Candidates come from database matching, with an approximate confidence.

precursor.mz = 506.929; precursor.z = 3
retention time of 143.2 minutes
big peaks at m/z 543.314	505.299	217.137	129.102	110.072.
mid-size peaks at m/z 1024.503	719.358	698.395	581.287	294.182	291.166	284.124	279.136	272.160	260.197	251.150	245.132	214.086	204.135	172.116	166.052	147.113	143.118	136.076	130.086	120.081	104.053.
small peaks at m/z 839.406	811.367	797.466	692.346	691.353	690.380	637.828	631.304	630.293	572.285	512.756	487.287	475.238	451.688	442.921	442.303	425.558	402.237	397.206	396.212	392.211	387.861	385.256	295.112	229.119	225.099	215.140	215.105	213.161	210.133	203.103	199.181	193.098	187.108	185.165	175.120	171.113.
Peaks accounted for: 104.053 is imm M | 110.072 is imm H | 129.102 is y1-H2O | 130.086 is y1-NH3 | 147.113 is y1 | 217.137 is a2 | 245.132 is b2 | 260.197 is y2 | 272.160 is y5^2+ | 284.124 is int(PGQ(+0.98)) | 387.861 is y10^3+ | 397.206 is int(PGQ(+0.98)L) | 512.756 is y9^2+ | 543.314 is y5 | 572.285 is y10-H2O^2+ | 581.287 is y10^2+ | 630.293 is b11^2+ | 637.828 is y11^2+ | 839.406 is b7 | 1024.503 is y9
Sequence: MLLHSEQHPGQ(+0.98)LK
P(correct): 0.99
Alternative assignments: -
PTMs: deamidation on Q11; Chemical formula: C66H107N19O20S; Calculated mass: 1517.7660 Da; Intensity explained: 41%; Bond coverage: 7 of 12; Measured neutral mass: 1517.765 Da

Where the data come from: Sample species: Homo sapiens. Experimental condition: extract: multidrug inhibitor bead kinase enrichment; method: 2 m monolithic silica-C18 column, Q Exactive. Cleavage enzyme: trypsin. For these spectra the fragmentation method was HCD.